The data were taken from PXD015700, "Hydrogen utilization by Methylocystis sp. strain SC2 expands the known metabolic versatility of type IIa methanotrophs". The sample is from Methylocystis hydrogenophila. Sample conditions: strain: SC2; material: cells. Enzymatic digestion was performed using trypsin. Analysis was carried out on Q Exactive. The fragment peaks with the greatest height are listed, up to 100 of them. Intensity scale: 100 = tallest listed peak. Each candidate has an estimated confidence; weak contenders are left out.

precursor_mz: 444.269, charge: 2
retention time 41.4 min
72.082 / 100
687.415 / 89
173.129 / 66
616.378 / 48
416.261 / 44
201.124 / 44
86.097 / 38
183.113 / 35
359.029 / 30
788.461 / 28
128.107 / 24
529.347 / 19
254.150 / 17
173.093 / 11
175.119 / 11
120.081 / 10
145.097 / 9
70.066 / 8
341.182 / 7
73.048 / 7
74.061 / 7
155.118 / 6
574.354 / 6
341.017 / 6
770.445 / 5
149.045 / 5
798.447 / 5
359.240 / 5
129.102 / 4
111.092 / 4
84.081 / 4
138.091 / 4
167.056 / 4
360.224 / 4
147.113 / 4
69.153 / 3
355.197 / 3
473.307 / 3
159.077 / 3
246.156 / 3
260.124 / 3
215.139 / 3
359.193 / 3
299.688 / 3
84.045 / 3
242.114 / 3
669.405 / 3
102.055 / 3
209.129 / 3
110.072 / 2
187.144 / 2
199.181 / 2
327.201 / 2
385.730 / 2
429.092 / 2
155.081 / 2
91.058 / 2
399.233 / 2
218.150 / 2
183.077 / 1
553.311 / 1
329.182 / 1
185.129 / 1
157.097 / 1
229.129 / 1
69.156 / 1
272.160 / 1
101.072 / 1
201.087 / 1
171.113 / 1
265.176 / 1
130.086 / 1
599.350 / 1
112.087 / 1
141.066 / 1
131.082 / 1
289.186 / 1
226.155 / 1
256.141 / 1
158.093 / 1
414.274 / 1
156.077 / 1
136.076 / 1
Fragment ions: 175.119 = y1 +R; 246.156 = y2 +A; 359.240 = y3 +L; 416.261 = y4 +G; 529.347 = y5 +I; 265.176 = y5²⁺; 616.378 = y6 +S; 687.415 = y7 +A; 201.124 = b2 +LS; 272.160 = b3 +A; 359.193 = b4 +S; 158.093 = y1-NH3; 229.129 = y2-NH3; 399.233 = y4-NH3; 599.350 = y6-NH3; 299.688 = y6-H2O²⁺; 669.405 = y7-H2O; 183.113 = b2-H2O; 254.150 = b3-H2O; 341.182 = b4-H2O; 173.129 = a2; 131.082 = int(SA-CO); 141.066 = int(SA-H2O); 159.077 = int(SA); 171.113 = int(IG); 185.129 = int(LA); 329.182 = int(ASIG); 86.097 = imm. L/I; 112.087 = imm. R-NH3
What it could be:
#1 LSASIGLAR 0.50
#2 LSASLGLAR 0.50
These differ only by I and L, which have the same mass.